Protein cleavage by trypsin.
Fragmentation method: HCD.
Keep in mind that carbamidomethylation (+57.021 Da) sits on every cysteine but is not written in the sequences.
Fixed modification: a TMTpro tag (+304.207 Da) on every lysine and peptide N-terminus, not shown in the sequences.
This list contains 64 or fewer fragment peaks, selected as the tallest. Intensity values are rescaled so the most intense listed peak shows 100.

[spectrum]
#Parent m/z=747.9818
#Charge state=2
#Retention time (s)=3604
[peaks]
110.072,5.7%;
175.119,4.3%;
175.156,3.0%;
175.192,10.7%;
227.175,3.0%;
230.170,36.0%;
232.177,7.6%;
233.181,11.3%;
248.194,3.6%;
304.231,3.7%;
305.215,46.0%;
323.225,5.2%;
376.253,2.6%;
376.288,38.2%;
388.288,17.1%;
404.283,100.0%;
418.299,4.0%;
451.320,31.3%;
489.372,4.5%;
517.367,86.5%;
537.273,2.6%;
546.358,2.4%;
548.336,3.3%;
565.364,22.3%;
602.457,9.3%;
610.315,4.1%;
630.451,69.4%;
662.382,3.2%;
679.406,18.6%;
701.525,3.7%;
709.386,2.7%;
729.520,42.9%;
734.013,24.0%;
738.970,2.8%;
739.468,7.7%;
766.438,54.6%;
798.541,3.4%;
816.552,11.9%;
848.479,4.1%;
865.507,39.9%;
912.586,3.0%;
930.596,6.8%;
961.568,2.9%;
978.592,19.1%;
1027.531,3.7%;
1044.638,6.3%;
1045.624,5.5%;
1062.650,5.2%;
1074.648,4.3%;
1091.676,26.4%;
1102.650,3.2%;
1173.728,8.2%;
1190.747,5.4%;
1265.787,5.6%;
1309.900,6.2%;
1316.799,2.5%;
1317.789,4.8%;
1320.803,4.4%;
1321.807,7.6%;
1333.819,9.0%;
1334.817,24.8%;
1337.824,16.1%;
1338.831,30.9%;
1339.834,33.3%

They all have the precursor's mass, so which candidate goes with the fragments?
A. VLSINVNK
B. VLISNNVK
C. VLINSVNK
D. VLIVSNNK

Answer D: VLIVSNNK.

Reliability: 0.99
Matched peaks: 404.283 b1, 517.367 b2, 630.451 b3, 766.438 y4, 305.215 tag ion, 729.520 b4, 865.507 y5, 376.288 a1, 451.320 y1, 1091.676 y7, 565.364 y2, 978.592 y6, 679.406 y3, 816.552 b5, 602.457 a3, 739.468 p-NH3++, 930.596 b6, 1044.638 b7, 489.372 a2, 1074.648 y7-NH3, 848.479 y5-NH3, 701.525 a4, 798.541 b5-H2O, 548.336 y2-NH3, 662.382 y3-NH3, 227.175 int LI, 912.586 b6-H2O, 961.568 y6-NH3, 738.970 p-H2O++